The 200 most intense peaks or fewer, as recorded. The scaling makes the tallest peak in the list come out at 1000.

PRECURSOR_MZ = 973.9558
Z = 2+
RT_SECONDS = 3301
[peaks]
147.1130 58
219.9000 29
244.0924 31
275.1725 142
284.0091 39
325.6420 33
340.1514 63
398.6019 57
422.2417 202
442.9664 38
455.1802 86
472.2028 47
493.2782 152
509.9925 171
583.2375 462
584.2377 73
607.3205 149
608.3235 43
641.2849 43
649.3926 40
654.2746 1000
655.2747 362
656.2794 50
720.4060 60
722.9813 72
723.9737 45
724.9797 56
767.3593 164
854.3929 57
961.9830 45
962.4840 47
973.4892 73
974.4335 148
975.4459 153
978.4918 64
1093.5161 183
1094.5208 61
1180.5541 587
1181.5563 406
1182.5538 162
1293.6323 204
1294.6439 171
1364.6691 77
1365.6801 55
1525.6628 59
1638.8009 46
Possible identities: {"(-17.03)-QDLDQALSDEELNAFQK": 0.99}
Modifications: cyclisation to pyroglutamate on the N-terminus
Chemical formula: C83H127N21O33
Calculated monoisotopic mass: 1945.8905 Da
Mass error: +3.4 ppm
Matched intensity: 82%
Backbone bonds with an ion: 13 of 16
Source protein: Mitochondrial Rho GTPase 2 (RHOT2, Q8IXI1)
Organism: Homo sapiens
Residues whose order the peaks leave open: Q1-L3
Ion assignments: y1 at 147.11; int. DQ at 244.09; y2 at 275.17; b3 at 340.15; y3 at 422.24; b4 at 455.18; int. DLDQ at 472.20; y4 at 493.28; b5 at 583.24; b5 isotope at 584.24; y5 at 607.32; y5 isotope at 608.32; b6 at 654.27; b6 isotope at 655.27; b6 2nd isotope at 656.28; y6 at 720.41; b7 at 767.36; b8 at 854.39; y8 at 978.49; y9 at 1093.52; y9 isotope at 1094.52; y10 at 1180.55; y10 isotope at 1181.56; y10 2nd isotope at 1182.55; y11 at 1293.63; y11 isotope at 1294.64; y12 at 1364.67; y12 isotope at 1365.68; b14 at 1525.66

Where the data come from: Organism of origin: Homo sapiens. The data were collected using HCD fragmentation.